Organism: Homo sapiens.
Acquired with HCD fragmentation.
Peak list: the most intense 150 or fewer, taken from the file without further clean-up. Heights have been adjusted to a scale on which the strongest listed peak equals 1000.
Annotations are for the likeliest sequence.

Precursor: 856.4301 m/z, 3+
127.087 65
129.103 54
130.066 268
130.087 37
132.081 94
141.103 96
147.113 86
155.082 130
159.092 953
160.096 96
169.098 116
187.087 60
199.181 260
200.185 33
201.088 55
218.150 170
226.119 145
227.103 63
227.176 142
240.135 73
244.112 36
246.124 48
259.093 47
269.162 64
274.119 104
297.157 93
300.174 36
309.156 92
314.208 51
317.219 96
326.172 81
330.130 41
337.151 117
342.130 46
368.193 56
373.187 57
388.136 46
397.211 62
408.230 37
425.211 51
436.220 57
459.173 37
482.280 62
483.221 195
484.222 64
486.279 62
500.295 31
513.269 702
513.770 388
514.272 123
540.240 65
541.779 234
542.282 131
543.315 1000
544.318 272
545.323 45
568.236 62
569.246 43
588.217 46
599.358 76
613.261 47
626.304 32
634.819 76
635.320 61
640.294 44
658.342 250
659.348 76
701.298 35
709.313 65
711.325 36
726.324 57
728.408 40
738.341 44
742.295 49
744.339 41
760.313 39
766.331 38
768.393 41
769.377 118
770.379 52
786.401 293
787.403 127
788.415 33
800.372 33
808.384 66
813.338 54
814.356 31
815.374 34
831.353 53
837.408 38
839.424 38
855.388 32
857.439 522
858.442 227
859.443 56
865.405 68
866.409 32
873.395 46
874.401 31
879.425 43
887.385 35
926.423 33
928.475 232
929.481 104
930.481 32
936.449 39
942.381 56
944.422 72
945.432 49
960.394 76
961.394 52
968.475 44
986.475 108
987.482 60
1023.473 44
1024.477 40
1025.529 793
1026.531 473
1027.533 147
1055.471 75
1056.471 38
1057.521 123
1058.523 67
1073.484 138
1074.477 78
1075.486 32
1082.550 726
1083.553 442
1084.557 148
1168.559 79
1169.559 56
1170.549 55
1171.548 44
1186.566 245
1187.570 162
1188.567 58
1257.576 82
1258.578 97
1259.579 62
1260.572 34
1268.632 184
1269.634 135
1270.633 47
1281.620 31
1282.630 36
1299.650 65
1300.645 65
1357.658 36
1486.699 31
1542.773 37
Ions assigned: 147.113 y1; 218.150 y2; 317.219 y3; 543.315 y5; 658.342 y6; 786.401 y7; 928.475 y9; 1025.529 y10; 513.269 y10^2+; 1082.550 y11; 541.779 y11^2+; 1268.632 y12; 634.819 y12^2+; 227.176 b2; 314.208 b3; 599.358 b5; 1057.521 b9; 1186.566 b10; 1299.650 b11; 129.103 y1-18; 130.087 y1-17; 768.393 y7-18; 769.377 y7-17; 626.304 y12-17^2+; 482.280 b4-18; 968.475 b8-18; 1168.559 b10-18; 199.181 a2; 127.087 internal GP-28; 141.103 internal PA-28; 155.082 internal GP; 169.098 internal PA; 201.088 internal EA; 226.119 internal GPA; 227.103 internal PE; 240.135 internal PAA; 246.124 internal SW-28; 259.093 internal EE; 274.119 internal SW; 297.157 internal GPAA; 300.174 internal LW; 326.172 internal PEV; 330.130 internal EEA; 342.130 internal DPE; 368.193 internal PAAQ; 373.187 internal SWV; 388.136 internal EEE; 397.211 internal PEVA; 459.173 internal EEEA; 483.221 internal PAAQD; 159.092 immonium W; 160.096 immonium W iso1; 200.185 a2 iso1; 484.222 internal PAAQD iso1; 513.770 y10^2+ iso1; 514.272 y10^2+ iso2; 542.282 y11^2+ iso1; 544.318 y5 iso1; 545.323 y5 iso2; 635.320 y12^2+ iso1; 659.348 y6 iso1; 770.379 y7-17 iso1; 787.403 y7 iso1; 929.481 y9 iso1; 930.481 y9 iso2; 1026.531 y10 iso1; 1027.533 y10 iso2; 1058.523 b9 iso1; 1083.553 y11 iso1; 1084.557 y11 iso2; 1169.559 b10-18 iso1; 1187.570 b10 iso1; 1188.567 b10 iso2; 1269.634 y12 iso1; 1270.633 y12 iso2; 1300.645 b11 iso1
Call: LISWVEEEAELWGPAAQDPEVAK
Conf.: firm
Elemental formula: C117H175N27O38
Calculated monoisotopic mass: 2566.2591 Da
Precursor mass error: +3.6 ppm
Matched intensity: 72%
Cleavages seen: 15 of 22
Organism: Homo sapiens
Residues whose order the peaks leave open: W4-V5, E6-A9, P19-E20